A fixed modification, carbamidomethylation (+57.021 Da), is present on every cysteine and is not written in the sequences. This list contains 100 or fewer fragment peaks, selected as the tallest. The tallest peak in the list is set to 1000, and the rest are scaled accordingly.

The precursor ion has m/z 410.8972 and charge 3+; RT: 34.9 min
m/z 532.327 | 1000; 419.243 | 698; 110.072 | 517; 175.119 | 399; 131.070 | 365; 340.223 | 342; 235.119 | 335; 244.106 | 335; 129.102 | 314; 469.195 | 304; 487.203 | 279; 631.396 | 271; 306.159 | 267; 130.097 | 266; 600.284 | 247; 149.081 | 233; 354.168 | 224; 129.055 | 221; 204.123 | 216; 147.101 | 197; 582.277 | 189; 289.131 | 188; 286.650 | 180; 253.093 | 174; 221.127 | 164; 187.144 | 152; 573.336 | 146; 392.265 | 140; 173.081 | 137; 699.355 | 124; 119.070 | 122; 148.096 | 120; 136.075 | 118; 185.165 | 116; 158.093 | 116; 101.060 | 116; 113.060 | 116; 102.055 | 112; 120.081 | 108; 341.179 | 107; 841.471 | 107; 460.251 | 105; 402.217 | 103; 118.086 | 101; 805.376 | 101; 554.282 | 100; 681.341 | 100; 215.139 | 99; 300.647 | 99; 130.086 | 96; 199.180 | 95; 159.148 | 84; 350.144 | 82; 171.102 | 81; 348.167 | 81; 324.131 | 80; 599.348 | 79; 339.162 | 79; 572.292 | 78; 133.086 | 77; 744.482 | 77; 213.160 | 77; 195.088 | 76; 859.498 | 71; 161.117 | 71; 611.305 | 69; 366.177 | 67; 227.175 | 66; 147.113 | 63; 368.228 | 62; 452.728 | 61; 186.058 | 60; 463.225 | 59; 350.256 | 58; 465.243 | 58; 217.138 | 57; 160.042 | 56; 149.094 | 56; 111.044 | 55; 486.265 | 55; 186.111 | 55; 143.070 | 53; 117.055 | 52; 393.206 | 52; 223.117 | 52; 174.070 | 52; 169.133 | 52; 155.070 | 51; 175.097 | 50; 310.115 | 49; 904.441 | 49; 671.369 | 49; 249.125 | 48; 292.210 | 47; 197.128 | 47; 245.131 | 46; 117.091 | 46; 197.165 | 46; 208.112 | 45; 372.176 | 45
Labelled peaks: y4 at 532.327, y3 at 419.243, immonium H at 110.072, y1 at 175.119, b2 at 235.119, b4^2+ at 244.106, b4-H2O at 469.195, b4 at 487.203, y5 at 631.396, y2 at 306.159, b5 at 600.284, b3-H2O at 354.168, b5-H2O at 582.277, y2-NH3 at 289.131, internal-HD at 253.093, b6 at 699.355, internal-LV-CO at 185.165, y1-NH3 at 158.093, b6-H2O^2+ at 341.179, y3-NH3 at 402.217, b6-H2O at 681.341, b5^2+ at 300.647, internal-IL-CO at 199.180, internal-PHD at 350.144, a5 at 572.292, y6 at 744.482, internal-LV at 213.160, y7 at 859.498, internal-HDL at 366.177, internal-IL at 227.175, internal-PHDL at 463.225, internal-HDLV at 465.243, internal-LM-CO at 217.138, internal-LM at 245.131, b3 at 372.176
Potential peptides: {"HPHDLVILMR": "almost certain"}
Modifications: none
Matched intensity: 51%
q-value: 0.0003
Observed mass: 1229.670 Da
Stretches of unproven order: H1-P2

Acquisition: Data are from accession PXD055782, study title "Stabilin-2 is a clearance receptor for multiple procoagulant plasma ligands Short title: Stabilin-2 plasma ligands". The sample material stems from Homo sapiens. Conditions of this sample: material: cultured cells incubated with human plasma; treatment: human plasma and biotin (TurboID proximity labeling); extract: streptavidin pull-down of biotinylated proteins. Peptides were generated by digestion with trypsin. Instrument and fragmentation method: Q Exactive, HCD.